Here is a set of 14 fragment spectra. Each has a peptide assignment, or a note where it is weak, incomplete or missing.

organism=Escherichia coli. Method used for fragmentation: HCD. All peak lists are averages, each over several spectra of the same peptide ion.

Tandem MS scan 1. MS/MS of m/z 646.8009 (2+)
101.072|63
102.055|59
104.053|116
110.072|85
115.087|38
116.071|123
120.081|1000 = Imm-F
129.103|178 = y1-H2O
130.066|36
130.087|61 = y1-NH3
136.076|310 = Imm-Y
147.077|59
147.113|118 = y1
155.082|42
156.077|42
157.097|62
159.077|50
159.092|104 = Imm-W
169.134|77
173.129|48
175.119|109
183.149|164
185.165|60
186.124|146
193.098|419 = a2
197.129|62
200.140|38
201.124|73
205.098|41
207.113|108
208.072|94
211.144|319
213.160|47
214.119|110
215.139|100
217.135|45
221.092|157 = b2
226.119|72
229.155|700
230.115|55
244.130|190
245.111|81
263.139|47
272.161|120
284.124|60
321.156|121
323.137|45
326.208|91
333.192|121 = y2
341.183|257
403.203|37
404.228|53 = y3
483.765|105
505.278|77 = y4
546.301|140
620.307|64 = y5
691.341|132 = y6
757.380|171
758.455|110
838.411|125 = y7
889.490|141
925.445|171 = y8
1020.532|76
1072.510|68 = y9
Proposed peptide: GYFSFADTAWK, 99%
Calculated monoisotopic mass: 1291.5873 Da

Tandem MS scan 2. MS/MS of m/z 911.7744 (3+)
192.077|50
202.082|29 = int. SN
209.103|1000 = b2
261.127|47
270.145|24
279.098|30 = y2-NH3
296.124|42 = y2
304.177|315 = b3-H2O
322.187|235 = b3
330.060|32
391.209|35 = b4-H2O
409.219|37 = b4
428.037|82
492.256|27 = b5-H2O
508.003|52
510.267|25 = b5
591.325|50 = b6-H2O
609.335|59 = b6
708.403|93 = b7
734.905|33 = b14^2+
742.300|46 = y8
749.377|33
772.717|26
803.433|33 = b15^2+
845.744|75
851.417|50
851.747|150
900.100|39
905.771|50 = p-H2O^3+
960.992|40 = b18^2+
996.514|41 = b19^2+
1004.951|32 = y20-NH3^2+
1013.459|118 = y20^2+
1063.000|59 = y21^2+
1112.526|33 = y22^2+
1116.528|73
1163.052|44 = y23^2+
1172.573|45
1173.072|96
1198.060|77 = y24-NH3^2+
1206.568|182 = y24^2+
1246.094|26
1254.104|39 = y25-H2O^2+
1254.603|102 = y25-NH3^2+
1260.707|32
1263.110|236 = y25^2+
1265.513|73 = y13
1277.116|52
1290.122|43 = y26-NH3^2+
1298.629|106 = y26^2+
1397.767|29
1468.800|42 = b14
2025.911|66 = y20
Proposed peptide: HAISTVVPSRPVSHHSNNAGGGTSSNY, 90%
Calculated monoisotopic mass: 2732.3015 Da; Source protein: RNA-binding protein Hfq (hfq, P0A6X3)

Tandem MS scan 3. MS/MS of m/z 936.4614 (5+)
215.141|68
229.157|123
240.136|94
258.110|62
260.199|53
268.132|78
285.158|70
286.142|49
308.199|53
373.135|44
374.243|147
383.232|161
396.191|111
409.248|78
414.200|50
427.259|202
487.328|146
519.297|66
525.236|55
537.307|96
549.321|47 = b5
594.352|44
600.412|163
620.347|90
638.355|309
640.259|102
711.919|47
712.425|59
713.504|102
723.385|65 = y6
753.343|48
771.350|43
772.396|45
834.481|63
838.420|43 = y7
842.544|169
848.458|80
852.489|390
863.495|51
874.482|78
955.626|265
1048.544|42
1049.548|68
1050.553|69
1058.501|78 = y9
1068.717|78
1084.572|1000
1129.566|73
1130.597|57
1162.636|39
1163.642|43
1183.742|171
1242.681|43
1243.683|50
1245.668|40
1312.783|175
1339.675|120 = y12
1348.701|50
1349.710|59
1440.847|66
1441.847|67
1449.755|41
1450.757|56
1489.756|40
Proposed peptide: HNLIAPATMMQVLQYIAQHDN[+0.9840]ELN[+0.9840]FISMLPLAGYDGSLQYR, 40%; alternatively HN[+0.9840]LIAPATMMQVLQYIAQHDNELN[+0.9840]FISMLPLAGYDGSLQYR, 10%; alternatively HN[+0.9840]LIAPATMMQVLQYIAQHDN[+0.9840]ELNFISMLPLAGYDGSLQYR, 10%; alternatively other, 40%
These differ only in where the modification sits.

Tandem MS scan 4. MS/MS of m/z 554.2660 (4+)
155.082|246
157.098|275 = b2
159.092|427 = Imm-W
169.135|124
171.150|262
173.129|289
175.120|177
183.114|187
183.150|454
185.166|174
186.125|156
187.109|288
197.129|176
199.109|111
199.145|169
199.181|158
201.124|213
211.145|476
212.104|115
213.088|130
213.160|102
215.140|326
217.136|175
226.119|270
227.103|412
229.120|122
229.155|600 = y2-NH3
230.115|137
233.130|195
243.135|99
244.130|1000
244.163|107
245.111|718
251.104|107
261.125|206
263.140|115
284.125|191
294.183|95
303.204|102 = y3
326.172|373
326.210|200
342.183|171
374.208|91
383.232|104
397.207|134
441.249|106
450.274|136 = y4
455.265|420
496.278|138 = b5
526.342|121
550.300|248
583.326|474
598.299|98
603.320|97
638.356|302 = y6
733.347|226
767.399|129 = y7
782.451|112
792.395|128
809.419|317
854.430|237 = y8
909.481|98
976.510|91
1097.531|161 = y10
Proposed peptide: GVEPIYETMPGWSESTFGVK, 90%
Calculated monoisotopic mass: 2213.0351 Da; Source protein: Adenylosuccinate synthetase (purA, P0A7D4)

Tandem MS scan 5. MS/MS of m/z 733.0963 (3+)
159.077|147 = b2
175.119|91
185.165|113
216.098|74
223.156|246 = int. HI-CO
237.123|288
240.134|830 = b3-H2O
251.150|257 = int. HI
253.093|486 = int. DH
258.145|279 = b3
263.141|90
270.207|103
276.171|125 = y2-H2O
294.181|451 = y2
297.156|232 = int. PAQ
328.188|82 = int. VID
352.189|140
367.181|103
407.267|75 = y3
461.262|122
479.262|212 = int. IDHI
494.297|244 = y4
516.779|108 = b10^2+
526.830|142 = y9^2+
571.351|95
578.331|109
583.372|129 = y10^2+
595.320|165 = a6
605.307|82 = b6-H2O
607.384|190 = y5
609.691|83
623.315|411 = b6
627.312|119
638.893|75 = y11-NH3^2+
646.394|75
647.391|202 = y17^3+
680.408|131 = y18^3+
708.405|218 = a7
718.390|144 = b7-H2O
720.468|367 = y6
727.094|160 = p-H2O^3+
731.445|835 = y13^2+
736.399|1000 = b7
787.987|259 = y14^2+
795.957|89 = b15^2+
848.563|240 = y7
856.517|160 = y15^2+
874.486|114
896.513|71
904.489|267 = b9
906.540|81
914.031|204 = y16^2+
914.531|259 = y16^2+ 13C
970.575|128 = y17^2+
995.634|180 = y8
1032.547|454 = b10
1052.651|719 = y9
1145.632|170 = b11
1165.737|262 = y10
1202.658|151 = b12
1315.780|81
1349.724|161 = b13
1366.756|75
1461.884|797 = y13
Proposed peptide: GTVIDHIPAQIGFKLLSLFK, 99%
Calculated monoisotopic mass: 2196.2671 Da; Source protein: Aspartate carbamoyltransferase regulatory chain (pyrI, P0A7F3)

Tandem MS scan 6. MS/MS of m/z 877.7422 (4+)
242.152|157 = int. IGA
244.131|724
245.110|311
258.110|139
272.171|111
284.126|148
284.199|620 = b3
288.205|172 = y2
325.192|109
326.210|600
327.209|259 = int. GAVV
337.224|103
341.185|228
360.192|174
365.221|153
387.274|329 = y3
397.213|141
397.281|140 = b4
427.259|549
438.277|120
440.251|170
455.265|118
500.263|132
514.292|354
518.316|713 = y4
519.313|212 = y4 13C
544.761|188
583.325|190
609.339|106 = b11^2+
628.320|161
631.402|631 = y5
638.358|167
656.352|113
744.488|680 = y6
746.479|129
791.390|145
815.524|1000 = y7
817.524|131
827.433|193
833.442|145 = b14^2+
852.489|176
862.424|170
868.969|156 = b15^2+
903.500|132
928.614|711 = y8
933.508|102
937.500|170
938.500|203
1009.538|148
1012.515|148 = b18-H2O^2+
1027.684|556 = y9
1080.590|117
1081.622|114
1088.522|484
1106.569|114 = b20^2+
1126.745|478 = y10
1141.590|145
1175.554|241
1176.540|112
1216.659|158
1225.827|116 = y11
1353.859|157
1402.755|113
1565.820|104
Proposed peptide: GLLLSEN[+0.9840]GYLRWYVASMSIGAVVVLALLMVLR, 99%
Calculated monoisotopic mass: 3506.9397 Da; Source protein: NADH-quinone oxidoreductase subunit L (nuoL, P33607)

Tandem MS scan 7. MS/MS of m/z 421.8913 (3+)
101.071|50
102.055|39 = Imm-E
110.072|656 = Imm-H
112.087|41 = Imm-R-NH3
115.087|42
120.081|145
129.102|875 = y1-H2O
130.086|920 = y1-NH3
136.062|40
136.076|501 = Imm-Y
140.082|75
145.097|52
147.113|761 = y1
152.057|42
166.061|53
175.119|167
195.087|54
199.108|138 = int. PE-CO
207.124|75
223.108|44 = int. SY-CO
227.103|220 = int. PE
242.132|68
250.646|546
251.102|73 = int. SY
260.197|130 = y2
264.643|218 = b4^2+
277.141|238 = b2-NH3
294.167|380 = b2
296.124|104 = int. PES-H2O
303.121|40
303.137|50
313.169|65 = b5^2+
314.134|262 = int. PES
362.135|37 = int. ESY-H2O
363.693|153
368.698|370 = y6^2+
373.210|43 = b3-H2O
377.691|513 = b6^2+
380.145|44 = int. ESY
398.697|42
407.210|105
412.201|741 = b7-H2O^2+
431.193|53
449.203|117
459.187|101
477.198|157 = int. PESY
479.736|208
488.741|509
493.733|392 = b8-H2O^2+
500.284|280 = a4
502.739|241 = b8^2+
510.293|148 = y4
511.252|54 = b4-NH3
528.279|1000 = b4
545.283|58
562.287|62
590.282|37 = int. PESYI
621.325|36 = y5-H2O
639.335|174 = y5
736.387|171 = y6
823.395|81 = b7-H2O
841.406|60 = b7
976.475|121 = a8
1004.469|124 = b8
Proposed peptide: HRPHPESYIK, 99%
Calculated monoisotopic mass: 1262.6520 Da

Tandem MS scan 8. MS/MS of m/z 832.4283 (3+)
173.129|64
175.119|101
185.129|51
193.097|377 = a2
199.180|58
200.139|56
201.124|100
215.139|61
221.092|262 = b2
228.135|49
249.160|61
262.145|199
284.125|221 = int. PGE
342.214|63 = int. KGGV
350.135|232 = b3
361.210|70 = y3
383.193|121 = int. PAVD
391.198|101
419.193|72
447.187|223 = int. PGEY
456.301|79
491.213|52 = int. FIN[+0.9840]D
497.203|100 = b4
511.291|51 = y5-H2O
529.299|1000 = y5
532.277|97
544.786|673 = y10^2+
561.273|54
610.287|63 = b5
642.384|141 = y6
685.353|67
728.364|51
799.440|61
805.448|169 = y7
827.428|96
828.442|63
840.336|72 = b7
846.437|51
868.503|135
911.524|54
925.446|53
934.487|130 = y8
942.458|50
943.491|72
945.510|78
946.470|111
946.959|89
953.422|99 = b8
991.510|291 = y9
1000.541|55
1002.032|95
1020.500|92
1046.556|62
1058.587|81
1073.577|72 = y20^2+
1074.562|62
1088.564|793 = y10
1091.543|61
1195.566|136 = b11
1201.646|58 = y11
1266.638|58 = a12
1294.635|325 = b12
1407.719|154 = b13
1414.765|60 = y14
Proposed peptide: GYEFIN[+0.9840]DIKGGVIPGEYIPAVDK, 99%
Calculated monoisotopic mass: 2494.2632 Da; Source protein: Elongation factor G (fusA, P0A6M8)

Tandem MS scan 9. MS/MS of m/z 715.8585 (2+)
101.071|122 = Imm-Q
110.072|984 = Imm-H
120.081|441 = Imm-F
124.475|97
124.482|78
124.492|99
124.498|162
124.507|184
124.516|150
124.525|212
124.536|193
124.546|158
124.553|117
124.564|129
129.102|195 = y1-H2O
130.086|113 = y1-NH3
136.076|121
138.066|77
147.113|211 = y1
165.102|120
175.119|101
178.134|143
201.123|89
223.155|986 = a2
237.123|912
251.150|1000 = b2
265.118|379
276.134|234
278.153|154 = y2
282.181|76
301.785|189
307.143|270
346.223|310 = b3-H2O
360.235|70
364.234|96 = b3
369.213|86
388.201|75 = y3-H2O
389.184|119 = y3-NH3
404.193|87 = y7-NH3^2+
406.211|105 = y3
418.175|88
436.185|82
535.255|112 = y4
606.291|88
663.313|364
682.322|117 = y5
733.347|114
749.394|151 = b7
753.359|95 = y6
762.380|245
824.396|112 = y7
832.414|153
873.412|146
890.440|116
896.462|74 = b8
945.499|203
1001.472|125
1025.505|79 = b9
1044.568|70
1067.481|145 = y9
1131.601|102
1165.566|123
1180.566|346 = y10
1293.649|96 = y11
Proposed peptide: HLLNEAAFEQMK, 99%
Calculated monoisotopic mass: 1429.7024 Da; Source protein: D-lactate dehydrogenase (ldhA, P52643)

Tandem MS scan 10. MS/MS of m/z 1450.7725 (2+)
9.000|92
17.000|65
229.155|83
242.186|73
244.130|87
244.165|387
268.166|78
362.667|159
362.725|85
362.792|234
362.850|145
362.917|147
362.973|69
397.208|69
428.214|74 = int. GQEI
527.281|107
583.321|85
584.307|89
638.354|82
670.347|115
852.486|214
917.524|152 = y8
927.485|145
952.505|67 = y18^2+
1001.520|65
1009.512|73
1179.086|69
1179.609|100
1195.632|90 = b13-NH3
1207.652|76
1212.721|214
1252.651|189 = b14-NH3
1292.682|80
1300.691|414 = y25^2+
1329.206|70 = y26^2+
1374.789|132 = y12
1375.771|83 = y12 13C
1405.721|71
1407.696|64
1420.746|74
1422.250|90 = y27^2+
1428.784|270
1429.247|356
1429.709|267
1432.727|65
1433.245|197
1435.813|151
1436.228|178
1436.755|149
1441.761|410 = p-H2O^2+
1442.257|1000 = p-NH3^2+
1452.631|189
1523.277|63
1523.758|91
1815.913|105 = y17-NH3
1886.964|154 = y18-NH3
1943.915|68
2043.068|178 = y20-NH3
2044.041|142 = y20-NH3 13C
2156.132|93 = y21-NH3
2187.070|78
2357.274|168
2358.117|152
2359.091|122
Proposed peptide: GWGQSVIIGVAGSGQEISTRPFQLVTGR, 60%; alternatively other, 40%

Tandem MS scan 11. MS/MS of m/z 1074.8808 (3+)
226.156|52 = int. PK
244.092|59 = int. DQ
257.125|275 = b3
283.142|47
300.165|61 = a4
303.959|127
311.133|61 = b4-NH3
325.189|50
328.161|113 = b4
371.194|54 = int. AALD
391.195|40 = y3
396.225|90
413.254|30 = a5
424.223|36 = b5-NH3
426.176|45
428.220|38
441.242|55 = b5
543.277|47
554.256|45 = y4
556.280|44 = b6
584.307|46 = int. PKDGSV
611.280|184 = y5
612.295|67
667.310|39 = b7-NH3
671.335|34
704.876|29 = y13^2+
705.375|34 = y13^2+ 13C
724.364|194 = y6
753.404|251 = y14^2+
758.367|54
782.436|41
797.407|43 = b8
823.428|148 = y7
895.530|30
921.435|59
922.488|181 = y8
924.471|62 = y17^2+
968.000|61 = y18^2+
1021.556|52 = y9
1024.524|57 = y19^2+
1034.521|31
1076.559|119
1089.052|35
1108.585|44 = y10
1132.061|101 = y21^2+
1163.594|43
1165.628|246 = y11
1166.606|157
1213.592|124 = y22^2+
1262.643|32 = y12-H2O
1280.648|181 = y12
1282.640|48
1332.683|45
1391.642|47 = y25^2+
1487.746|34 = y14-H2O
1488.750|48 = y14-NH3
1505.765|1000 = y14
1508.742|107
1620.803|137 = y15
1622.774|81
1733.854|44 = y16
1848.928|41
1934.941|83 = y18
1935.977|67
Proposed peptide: GQAALDQLYSQLSNLDPKDGSVVVLGYTDR, 99%
Calculated monoisotopic mass: 3221.6204 Da; Source protein: Outer membrane protein A (ompA, P0A910)

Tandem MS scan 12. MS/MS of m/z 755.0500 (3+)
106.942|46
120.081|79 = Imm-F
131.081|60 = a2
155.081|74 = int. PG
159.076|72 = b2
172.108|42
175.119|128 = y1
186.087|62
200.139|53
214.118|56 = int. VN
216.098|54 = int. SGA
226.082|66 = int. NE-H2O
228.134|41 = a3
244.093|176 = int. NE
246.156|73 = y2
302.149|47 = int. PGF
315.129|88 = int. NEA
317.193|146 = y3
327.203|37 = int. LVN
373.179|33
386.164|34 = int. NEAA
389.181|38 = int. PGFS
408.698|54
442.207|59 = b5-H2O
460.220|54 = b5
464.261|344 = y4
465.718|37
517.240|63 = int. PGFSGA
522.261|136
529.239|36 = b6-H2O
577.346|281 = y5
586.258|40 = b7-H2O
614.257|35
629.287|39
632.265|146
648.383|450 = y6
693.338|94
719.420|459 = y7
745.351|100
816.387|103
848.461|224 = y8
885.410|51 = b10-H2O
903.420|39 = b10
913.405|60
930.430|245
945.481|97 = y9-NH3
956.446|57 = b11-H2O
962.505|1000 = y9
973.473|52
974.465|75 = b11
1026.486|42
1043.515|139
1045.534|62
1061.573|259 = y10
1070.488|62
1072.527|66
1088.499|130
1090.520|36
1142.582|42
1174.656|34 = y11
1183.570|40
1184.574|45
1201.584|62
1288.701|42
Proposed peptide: GTPGFSGADLAN[+0.9840]LVNEAALFAAR, 98%
Calculated monoisotopic mass: 2262.1281 Da; Source protein: ATP-dependent zinc metalloprotease FtsH (ftsH, P0AAI3)

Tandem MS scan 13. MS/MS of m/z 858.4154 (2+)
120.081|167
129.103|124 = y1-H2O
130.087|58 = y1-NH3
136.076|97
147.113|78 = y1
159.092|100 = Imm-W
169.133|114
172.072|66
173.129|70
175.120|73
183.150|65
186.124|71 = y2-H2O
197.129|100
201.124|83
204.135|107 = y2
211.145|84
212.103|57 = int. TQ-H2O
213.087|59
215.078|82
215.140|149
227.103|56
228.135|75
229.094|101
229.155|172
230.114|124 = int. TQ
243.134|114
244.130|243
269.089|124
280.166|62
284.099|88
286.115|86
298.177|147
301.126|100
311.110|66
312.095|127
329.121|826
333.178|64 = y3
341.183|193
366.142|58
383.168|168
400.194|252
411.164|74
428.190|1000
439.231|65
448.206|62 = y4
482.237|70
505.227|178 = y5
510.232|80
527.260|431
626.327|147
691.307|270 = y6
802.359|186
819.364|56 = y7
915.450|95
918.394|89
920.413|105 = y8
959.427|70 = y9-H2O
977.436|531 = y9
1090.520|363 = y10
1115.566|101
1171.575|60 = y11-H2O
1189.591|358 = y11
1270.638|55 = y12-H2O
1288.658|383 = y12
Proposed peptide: [+42.0106]-GN[+0.9840]NVVVLGTQWGDEGK, 75%; alternatively [+42.0106]-GNN[+0.9840]VVVLGTQWGDEGK, 25%
These differ only in where the modification sits.
Source protein: Adenylosuccinate synthetase (purA, P0A7D4)

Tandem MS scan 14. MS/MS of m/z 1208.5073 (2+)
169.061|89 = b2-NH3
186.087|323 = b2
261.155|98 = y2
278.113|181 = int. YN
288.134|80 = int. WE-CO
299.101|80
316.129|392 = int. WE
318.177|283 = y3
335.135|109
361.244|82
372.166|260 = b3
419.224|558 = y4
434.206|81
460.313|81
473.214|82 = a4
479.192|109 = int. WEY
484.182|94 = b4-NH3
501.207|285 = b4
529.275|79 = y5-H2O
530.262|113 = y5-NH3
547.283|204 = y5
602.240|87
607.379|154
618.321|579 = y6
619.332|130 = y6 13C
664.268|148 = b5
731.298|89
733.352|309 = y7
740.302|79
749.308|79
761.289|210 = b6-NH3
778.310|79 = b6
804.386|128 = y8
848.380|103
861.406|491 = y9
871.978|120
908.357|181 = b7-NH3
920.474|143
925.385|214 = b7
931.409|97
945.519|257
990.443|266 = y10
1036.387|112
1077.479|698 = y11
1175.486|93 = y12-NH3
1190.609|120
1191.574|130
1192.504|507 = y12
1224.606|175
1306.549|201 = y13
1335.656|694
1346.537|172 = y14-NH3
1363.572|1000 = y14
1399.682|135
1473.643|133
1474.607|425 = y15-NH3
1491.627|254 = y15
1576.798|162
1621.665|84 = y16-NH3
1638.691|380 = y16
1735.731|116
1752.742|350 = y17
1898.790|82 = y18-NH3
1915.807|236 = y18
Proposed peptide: GQWEYNFQGNN[+0.9840]SEGADAQTGNK, 98%
Calculated monoisotopic mass: 2415.0000 Da; Source protein: Outer membrane porin F (ompF, P02931)